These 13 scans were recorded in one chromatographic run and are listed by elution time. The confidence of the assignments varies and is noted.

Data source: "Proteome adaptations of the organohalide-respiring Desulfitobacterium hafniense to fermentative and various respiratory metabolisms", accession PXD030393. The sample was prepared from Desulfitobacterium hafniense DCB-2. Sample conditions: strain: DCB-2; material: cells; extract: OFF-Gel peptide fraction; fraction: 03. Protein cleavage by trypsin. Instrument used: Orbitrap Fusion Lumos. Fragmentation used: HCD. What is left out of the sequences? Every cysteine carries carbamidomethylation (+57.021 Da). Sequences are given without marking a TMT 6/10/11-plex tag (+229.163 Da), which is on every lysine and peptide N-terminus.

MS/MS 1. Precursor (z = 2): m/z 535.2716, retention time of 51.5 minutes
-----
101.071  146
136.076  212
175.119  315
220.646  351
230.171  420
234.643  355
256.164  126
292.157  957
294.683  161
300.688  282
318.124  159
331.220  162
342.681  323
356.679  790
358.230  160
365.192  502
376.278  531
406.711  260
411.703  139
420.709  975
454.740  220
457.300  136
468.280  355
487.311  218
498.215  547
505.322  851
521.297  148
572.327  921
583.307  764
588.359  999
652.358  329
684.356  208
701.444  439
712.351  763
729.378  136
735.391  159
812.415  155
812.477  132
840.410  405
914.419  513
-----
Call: GAVDYCR
Confidence: 95%
Monoisotopic mass: 1068.5225 Da
Error: +5.7 ppm
Bond coverage: 5 of 6
Neutral mass: 1068.529 Da
Peptide ends: one end was not made by the enzyme
Ion assignments:
136.076: immonium Y
175.119: y1
230.171: whole tag
318.124: y2-17
358.230: b2
457.300: b3
498.215: y3
572.327: b4
735.391: b5

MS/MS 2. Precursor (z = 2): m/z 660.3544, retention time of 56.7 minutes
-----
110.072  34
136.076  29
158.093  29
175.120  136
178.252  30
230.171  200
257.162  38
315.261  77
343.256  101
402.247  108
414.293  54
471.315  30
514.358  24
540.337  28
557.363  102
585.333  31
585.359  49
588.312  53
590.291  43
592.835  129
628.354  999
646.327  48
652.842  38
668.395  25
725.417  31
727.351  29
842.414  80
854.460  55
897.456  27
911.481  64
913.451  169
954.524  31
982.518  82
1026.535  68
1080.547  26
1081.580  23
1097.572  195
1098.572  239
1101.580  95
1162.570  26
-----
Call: LAGNM(+15.99)GEGAVR
Confidence: 99%
Monoisotopic mass: 1318.6866 Da
Error: +5.8 ppm
Bond coverage: 7 of 10
Neutral mass: 1318.694 Da
Peptide ends: one end was not made by the enzyme
Ion assignments:
158.093: y1-17
175.120: y1
230.171: whole tag
257.162: y2-17
315.261: a1
343.256: b1
402.247: y4
414.293: b2
471.315: b3
557.363: a4
585.359: b4
588.312: y6
628.354: parent-64^2
668.395: b5-64
725.417: b6-64
842.414: y9-64
854.460: b7-64
911.481: b8-64
913.451: y10-64
982.518: b9-64

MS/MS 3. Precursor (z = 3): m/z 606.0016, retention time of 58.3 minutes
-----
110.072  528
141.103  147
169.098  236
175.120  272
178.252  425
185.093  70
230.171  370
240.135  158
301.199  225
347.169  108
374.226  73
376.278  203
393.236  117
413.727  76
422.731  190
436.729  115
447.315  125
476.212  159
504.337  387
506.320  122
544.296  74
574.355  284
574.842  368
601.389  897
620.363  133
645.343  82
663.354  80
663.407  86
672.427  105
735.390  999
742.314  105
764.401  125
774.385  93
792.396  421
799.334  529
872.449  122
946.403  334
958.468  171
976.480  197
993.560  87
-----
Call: none found
Neutral mass: 1814.983 Da

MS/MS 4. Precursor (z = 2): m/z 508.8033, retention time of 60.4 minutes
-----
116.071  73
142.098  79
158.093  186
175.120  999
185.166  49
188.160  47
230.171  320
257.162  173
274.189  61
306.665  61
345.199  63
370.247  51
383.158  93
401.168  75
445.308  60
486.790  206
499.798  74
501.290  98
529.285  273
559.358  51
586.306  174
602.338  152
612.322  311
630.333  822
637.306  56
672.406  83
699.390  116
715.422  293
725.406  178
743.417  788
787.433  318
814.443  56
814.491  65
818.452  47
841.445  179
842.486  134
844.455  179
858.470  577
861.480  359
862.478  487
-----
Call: DTAP(+15.99)LVR
Confidence: 35%
Neutral mass: 1015.592 Da
Ion assignments:
158.093: y1-17
175.120: y1
230.171: whole tag
257.162: y2-17
274.189: y2
345.199: b1
370.247: y3-17
499.798: parent-18^2
602.338: a4
612.322: b4-18
630.333: b4
672.406: y6
715.422: a5
725.406: b5-18
743.417: b5
814.491: a6
842.486: b6

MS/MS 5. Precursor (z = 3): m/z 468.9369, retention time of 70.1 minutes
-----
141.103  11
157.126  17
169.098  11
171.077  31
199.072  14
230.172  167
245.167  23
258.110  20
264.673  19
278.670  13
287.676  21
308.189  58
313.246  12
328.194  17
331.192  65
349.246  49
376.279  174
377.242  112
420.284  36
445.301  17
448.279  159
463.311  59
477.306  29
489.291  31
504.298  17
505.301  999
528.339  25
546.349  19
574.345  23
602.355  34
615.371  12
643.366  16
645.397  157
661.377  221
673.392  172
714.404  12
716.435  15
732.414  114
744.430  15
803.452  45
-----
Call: FAGPAADT(-18.01)SK
Confidence: 85%
Monoisotopic mass: 1403.7815 Da
Error: +5.3 ppm
Bond coverage: 9 of 9
Neutral mass: 1403.789 Da
Ion assignments:
141.103: internal-PA-28
169.098: internal-PA
171.077: internal-T(-18.01)S
199.072: internal-DT(-18.01)
230.172: whole tag
258.110: internal-AAD
264.673: y3-18^2
331.192: y4^2
349.246: a1
376.279: y1
377.242: b1
420.284: a2
445.301: y2-18
448.279: b2
463.311: y2
477.306: a3
505.301: b3
528.339: y3-18
546.349: y3
602.355: b4
643.366: y4-18
645.397: a5
661.377: y4
673.392: b5
714.404: y5-18
716.435: a6
732.414: y5
744.430: b6
803.452: y6

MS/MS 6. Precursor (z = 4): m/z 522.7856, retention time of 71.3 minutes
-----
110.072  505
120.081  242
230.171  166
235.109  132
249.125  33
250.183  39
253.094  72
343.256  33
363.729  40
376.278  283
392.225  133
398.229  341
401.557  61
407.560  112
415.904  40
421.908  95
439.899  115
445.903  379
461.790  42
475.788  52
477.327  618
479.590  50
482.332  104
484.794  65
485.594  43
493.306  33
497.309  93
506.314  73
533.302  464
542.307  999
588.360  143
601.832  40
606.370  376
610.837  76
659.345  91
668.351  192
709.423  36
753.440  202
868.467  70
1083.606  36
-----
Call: LRP(+15.99)NIEDHDFETK
Confidence: 75%
Neutral mass: 2087.113 Da
Ion assignments:
110.072: immonium H
120.081: immonium F
230.171: whole tag
250.183: b2^2
253.094: internal-DH
343.256: b1
363.729: b4^2
376.278: y1
407.560: b8^3
445.903: b9^3
475.788: b6-18^2
477.327: y2
482.332: b2-17
484.794: b6^2
533.302: b7-18^2
542.307: b7^2
588.360: y3-18
601.832: b8-18^2
606.370: y3
610.837: b8^2
659.345: b9-18^2
668.351: b9^2
709.423: b4-17
753.440: y4
868.467: y5
1083.606: b7

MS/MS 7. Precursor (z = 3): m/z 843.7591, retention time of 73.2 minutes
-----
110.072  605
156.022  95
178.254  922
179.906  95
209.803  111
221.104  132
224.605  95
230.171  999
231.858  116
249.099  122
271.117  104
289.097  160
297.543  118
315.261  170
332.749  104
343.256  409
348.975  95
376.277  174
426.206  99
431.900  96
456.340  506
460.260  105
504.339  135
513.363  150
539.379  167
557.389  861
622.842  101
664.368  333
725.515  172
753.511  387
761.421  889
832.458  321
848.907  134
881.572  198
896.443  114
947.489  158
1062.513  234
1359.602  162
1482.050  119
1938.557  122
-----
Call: LITPVQCQHCDDAPCQK with an M+1 precursor
Confidence: 99%
Monoisotopic mass: 2527.2387 Da
Bond coverage: 13 of 16
Neutral mass: 2528.255 Da (M+1 peak)
Ion assignments:
110.072: immonium H
230.171: whole tag
289.097: internal-QC
315.261: a1
343.256: b1
376.277: y1
456.340: b2
504.339: y2
539.379: b3-18
557.389: b3
664.368: y3
725.515: a5
753.511: b5
761.421: y4
832.458: y5
848.907: b12^2
881.572: b6
947.489: y6
1062.513: y7
1359.602: y9

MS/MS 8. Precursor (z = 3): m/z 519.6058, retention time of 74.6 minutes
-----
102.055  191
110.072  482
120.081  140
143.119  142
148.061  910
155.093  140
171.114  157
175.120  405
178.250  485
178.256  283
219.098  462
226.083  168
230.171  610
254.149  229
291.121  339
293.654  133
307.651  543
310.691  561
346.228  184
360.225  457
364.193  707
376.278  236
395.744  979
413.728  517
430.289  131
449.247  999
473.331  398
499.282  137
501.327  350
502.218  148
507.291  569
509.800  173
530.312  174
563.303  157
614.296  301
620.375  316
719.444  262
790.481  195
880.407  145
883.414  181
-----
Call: CAH(+15.99)LVAVENVAE
Confidence: 75%
Neutral mass: 1555.796 Da
Ion assignments:
102.055: immonium E
110.072: immonium H
148.061: y1
219.098: y2
230.171: whole tag
307.651: b3^2
364.193: b4^2
413.728: b5^2
449.247: b6^2
563.303: b8^2
614.296: b3

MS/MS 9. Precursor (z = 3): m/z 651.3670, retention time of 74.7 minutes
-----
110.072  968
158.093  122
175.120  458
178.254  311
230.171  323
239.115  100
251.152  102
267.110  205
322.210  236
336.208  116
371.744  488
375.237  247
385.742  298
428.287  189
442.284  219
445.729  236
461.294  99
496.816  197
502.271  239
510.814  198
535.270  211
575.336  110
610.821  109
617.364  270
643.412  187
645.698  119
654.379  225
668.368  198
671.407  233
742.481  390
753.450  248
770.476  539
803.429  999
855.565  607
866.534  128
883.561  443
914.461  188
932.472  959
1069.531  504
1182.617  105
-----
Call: RDGIVIHEGELESLR
Confidence: 99%
Monoisotopic mass: 1951.0690 Da
Error: +5.2 ppm
Bond coverage: 9 of 14
Neutral mass: 1951.079 Da
Peptide ends: one end was not made by the enzyme
Ion assignments:
110.072: immonium H
158.093: y1-17
175.120: y1
230.171: whole tag
239.115: internal-HE-28
251.152: b2^2
267.110: internal-HE
336.208: b4^2
375.237: y3
385.742: b5^2
442.284: b6^2
510.814: b7^2
535.270: y9^2
575.336: b8^2
617.364: y5
643.412: a4
654.379: b4-17
668.368: b10^2
671.407: b4
742.481: a5
753.450: b5-17
770.476: b5
803.429: y7
855.565: a6
866.534: b6-17
883.561: b6
914.461: y8-18
932.472: y8
1069.531: y9
1182.617: y10

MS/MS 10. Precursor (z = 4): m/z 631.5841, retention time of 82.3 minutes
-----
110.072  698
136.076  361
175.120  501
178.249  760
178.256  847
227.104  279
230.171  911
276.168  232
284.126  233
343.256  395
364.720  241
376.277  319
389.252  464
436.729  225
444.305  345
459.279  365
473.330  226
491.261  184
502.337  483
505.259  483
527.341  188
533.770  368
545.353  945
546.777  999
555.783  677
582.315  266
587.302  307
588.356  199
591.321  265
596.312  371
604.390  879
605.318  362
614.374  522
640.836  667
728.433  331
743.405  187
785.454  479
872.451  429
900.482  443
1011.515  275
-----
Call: ASAHFEHTVAITEN(+0.98)GPEILTR
Confidence: 90%
Monoisotopic mass: 2522.2968 Da
Error: +4.2 ppm
Bond coverage: 14 of 20
Neutral mass: 2522.307 Da
Ion assignments:
110.072: immonium H
175.120: y1
227.104: internal-PE
230.171: whole tag
276.168: y2
284.126: internal-GPE
364.720: y6^2
389.252: y3
436.729: b6^2
459.279: b3
502.337: y4
505.259: b7^2
546.777: b8-18^2
555.783: b8^2
596.312: b9-18^2
605.318: b9^2
640.836: b10^2
728.433: y6
743.405: b5
785.454: y7
872.451: b6
900.482: y8
1011.515: y9-18

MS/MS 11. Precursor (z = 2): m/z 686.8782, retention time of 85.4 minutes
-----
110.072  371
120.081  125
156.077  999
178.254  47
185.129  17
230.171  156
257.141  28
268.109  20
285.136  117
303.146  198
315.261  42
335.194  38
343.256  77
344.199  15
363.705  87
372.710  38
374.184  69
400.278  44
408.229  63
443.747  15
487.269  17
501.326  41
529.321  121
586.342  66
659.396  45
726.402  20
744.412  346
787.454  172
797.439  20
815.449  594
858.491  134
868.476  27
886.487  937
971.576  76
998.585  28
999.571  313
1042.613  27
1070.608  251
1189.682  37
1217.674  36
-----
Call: LGEGTGAAIAFH
Confidence: 99%
Monoisotopic mass: 1371.7350 Da
Error: +5.0 ppm
Bond coverage: 10 of 11
Neutral mass: 1371.742 Da
Peptide ends: one end was not made by the enzyme
Ion assignments:
110.072: immonium H
120.081: immonium F
156.077: y1
185.129: internal-AI
230.171: whole tag
285.136: y2-18
303.146: y2
315.261: a1
343.256: b1
374.184: y3
400.278: b2
487.269: y4
501.326: a3
529.321: b3
586.342: b4
726.402: b6-18
744.412: b6
787.454: a7
797.439: b7-18
815.449: b7
858.491: a8
868.476: b8-18
886.487: b8
971.576: a9
999.571: b9
1042.613: a10
1070.608: b10
1189.682: a11
1217.674: b11

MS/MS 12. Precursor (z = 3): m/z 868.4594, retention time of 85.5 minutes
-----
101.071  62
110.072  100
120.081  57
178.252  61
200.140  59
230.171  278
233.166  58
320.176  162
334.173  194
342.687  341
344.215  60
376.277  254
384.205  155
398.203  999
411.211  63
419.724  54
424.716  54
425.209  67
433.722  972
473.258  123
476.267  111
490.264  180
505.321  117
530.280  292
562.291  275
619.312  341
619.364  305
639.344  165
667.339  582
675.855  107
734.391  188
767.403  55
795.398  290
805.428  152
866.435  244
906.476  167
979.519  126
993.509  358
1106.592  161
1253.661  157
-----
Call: unidentified
Neutral mass: 2602.356 Da

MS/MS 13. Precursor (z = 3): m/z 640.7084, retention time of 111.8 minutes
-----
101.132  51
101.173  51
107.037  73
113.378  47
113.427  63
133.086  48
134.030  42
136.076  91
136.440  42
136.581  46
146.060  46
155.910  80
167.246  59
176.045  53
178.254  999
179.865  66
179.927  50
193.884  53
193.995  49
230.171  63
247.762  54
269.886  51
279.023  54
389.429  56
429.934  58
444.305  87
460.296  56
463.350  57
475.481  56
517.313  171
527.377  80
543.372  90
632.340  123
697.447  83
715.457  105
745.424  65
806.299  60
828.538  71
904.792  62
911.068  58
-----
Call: TLVATLPSYLN(+0.98)ALTGR
Confidence: 55%
Neutral mass: 1919.103 Da
Ion assignments:
136.076: immonium Y
230.171: whole tag
444.305: b2
517.313: y5
543.372: b3
632.340: y6
697.447: b5-18
715.457: b5
745.424: y7
828.538: b6